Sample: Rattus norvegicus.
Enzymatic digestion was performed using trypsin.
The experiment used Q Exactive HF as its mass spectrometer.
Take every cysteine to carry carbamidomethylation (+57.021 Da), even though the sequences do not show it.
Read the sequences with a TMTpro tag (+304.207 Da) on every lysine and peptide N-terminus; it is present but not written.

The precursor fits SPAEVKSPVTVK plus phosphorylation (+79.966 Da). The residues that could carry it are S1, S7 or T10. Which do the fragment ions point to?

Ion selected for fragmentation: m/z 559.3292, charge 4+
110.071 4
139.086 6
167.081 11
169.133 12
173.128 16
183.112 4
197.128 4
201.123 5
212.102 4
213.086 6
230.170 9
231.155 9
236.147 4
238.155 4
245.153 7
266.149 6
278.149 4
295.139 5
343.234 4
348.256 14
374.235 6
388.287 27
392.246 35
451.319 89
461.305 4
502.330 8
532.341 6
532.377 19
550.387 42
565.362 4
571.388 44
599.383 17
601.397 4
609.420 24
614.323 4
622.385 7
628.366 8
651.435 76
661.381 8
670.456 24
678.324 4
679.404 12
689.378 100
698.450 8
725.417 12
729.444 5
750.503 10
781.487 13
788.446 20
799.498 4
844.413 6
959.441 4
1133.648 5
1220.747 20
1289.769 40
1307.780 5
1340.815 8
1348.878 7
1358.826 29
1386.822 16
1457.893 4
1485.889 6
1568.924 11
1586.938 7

y3 at 651.435 and y4 at 750.503 will fit S7 but will not fit T10. Localization to S7 is in line with b1 at 392.246, b4 at 689.378 and b5 at 788.446; localization to S1 is not. Site assignment: S7 (SPAEVKS(+79.97)PVTVK).

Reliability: 99%
Fragment ions:
| m/z | ion |
|---|---|
| 169.13 | PV-CO internal |
| 173.13 | VT-CO internal |
| 183.11 | VT-H2O internal |
| 197.13 | PV internal |
| 201.12 | VT internal |
| 392.25 | b1 |
| 451.32 | y1 |
| 461.31 | a2 |
| 532.34 | a3 |
| 532.38 | y2-H2O |
| 550.39 | y2 |
| 651.44 | y3 |
| 661.38 | a4 |
| 689.38 | b4 |
| 750.50 | y4 |
| 788.45 | b5 |
| 1220.75 | b6 |
| 1289.77 | b7-H3PO4 |
| 1348.88 | y7-H3PO4 |
| 1386.82 | b8-H3PO4 |
| 1485.89 | b9-H3PO4 |
| 1586.94 | b10-H3PO4 |